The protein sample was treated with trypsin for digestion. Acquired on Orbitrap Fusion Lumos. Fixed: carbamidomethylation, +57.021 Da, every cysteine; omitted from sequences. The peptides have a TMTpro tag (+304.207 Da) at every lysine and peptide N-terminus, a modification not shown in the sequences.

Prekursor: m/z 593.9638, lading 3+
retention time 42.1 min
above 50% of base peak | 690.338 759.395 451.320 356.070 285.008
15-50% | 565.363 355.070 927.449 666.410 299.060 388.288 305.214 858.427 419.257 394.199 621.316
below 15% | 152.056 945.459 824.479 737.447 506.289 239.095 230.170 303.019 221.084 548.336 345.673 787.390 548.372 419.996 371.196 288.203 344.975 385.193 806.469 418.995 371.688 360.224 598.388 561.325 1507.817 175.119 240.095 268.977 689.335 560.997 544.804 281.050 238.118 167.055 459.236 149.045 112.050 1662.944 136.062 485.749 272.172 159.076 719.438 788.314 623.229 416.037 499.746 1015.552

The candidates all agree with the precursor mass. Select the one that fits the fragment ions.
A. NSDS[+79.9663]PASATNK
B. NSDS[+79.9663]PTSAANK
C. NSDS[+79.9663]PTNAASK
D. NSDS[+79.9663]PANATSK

A
Totals of matched b and y ions: 9 for A, 6 for B, 5 for C and 6 for D.

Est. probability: 99%
Ions assigned: 305.214 (intact tag), 360.224 (y4-H2O++), 419.257 (b1), 451.320 (y1), 506.289 (b2), 548.336 (y2-NH3), 565.363 (y2), 621.316 (b3), 666.410 (y3), 690.338 (b4-H3PO4), 719.438 (y4-H2O), 737.447 (y4), 787.390 (b5-H3PO4), 788.314 (b4), 806.469 (y5-H2O), 824.479 (y5), 858.427 (b6-H3PO4), 945.459 (b7-H3PO4)